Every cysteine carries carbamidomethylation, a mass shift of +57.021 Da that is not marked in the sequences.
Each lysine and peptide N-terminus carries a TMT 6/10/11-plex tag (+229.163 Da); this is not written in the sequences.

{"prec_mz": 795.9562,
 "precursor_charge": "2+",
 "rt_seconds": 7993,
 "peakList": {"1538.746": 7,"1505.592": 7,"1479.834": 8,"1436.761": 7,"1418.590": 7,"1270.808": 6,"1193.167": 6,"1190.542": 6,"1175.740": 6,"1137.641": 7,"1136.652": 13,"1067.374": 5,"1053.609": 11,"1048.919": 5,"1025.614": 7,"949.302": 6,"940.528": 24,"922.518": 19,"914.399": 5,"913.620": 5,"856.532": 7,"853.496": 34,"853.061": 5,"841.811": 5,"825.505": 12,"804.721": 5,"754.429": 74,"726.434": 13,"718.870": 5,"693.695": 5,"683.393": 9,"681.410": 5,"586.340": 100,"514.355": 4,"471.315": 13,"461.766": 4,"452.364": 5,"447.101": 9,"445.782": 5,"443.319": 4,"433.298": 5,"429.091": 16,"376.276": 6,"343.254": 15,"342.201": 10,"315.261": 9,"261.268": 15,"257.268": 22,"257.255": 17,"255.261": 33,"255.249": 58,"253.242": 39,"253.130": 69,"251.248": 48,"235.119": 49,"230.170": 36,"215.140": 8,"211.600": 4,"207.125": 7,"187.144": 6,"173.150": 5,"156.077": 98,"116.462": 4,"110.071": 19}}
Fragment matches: 110.071 -> immonium H, 156.077 -> y1, 187.144 -> internal LT-CO, 215.140 -> internal LT, 230.170 -> tag ion, 235.119 -> y2-H2O, 253.130 -> y2, 315.261 -> a1, 343.254 -> b1, 443.319 -> a2, 471.315 -> b2, 586.340 -> b3, 683.393 -> b4, 726.434 -> a5, 754.429 -> b5, 825.505 -> a6, 853.496 -> b6, 922.518 -> b7-H2O, 940.528 -> b7, 1025.614 -> a8, 1053.609 -> b8, 1136.652 -> b9-H2O, 1137.641 -> b9-NH3
Best candidate: LQDPAVSLTLAPH
Conf.: 99%
Molecular formula: C69[13C]4H120N17[15N]O21 | Calculated monoisotopic mass: 1589.8980 Da | Intensity explained: 60% | Bond coverage: 10 of 12 | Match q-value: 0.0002 | Protein's organism: Cyprinodon variegatus | Stretches of unproven order: T9-A11

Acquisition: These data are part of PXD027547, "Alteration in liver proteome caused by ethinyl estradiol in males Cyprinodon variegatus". The sample derives from Cyprinodon variegatus. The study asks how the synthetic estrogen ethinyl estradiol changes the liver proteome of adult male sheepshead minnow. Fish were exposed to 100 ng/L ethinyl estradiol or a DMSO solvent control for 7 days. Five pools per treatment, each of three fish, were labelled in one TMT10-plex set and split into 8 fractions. Recorded for this sample: run type: fraction series; material: liver; sex: male; TMT mix: 5 ethinyl estradiol 100 ng/L pools and 5 solvent control (DMSO) pools; time: 7 days exposure. The digesting enzyme was trypsin. Recorded on LTQ Orbitrap Elite.